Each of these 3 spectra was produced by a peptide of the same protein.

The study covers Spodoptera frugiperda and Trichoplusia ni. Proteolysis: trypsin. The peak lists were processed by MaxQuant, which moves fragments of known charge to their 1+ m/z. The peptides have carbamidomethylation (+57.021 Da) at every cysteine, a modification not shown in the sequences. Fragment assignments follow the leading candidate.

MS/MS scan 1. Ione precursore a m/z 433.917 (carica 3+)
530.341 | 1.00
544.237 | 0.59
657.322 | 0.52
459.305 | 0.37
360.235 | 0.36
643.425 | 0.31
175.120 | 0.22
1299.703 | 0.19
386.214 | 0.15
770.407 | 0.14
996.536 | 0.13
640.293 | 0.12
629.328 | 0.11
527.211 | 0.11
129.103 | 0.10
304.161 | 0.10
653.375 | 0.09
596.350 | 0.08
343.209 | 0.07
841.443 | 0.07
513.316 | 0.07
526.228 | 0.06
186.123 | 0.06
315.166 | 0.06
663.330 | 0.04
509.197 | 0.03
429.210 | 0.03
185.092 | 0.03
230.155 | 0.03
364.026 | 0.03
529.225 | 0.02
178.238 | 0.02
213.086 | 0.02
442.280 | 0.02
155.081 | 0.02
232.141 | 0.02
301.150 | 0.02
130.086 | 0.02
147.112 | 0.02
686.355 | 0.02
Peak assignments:
m/z 175.120: y1
m/z 360.235: y3
m/z 459.305: y4
m/z 230.155: y4(2+)
m/z 530.341: y5
m/z 643.425: y6
m/z 186.123: b2
m/z 301.150: b3
m/z 429.210: b4
m/z 544.237: b5
m/z 657.322: b6
m/z 770.407: b7
m/z 841.443: b8
m/z 343.209: y3-17
m/z 442.280: y4-17
m/z 513.316: y5-17
m/z 526.228: b5-18
m/z 527.211: b5-17
m/z 640.293: b6-17
m/z 629.328: a6
Putative IDs:
  KGDQDIIAVGKR (99%)

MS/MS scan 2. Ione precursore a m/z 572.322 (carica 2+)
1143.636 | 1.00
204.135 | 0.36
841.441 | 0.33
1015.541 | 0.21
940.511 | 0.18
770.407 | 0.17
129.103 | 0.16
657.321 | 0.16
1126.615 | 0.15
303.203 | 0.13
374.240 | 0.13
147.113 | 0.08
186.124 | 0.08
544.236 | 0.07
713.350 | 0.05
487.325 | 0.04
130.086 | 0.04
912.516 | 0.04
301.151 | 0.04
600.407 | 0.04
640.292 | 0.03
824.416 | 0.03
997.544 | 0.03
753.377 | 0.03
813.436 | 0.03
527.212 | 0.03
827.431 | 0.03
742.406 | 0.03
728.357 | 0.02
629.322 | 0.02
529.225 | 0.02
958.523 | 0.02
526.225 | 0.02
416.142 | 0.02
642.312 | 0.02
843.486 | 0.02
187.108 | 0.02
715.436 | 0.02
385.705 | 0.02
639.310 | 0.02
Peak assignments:
m/z 147.113: y1
m/z 204.135: y2
m/z 303.203: y3
m/z 374.240: y4
m/z 487.325: y5
m/z 600.407: y6
m/z 715.436: y7
m/z 843.486: y8
m/z 958.523: y9
m/z 1015.541: y10
m/z 186.124: b2
m/z 301.151: b3
m/z 544.236: b5
m/z 657.321: b6
m/z 770.407: b7
m/z 385.705: b7(2+)
m/z 841.441: b8
m/z 940.511: b9
m/z 129.103: y1-18
m/z 130.086: y1-17
m/z 187.108: y2-17
m/z 526.225: b5-18
m/z 527.212: b5-17
m/z 639.310: b6-18
m/z 640.292: b6-17
m/z 753.377: b7-17
m/z 824.416: b8-17
m/z 629.322: a6
m/z 742.406: a7
m/z 912.516: a9
m/z 1143.636: parent
m/z 416.142: GDQD internal
Putative IDs:
  KGDQDIIAVGK (99%)

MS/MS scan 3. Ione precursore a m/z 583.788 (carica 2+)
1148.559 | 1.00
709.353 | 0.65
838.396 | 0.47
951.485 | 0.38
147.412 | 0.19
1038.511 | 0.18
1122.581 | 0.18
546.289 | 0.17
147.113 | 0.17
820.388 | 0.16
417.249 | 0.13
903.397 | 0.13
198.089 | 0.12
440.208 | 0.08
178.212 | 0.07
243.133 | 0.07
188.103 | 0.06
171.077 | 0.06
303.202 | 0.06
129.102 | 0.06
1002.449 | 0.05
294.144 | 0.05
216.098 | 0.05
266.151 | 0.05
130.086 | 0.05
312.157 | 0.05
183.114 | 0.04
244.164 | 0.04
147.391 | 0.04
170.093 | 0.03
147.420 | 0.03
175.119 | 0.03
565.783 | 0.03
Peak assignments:
m/z 147.113: y1
m/z 303.202: y3
m/z 417.249: y4
m/z 546.289: y5
m/z 709.353: y6
m/z 838.396: y7
m/z 951.485: y8
m/z 1038.511: y9
m/z 216.098: b2
m/z 129.102: y1-18
m/z 130.086: y1-17
m/z 820.388: y7-18
m/z 198.089: b2-18
m/z 312.157: b3-17
m/z 1002.449: b9-18
m/z 188.103: a2
m/z 243.133: LE internal
Putative IDs:
  QSLEYENGVK (99%)

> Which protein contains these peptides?
oligopeptidase A (LOC113498031, A0A7E5VZF6, Trichoplusia ni).

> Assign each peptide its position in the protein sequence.
QSLEYENGVK (67-76), KGDQDIIAVGK (666-676), KGDQDIIAVGKR (666-677).

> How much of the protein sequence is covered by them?
That is 22 of 721 residues, so 3%.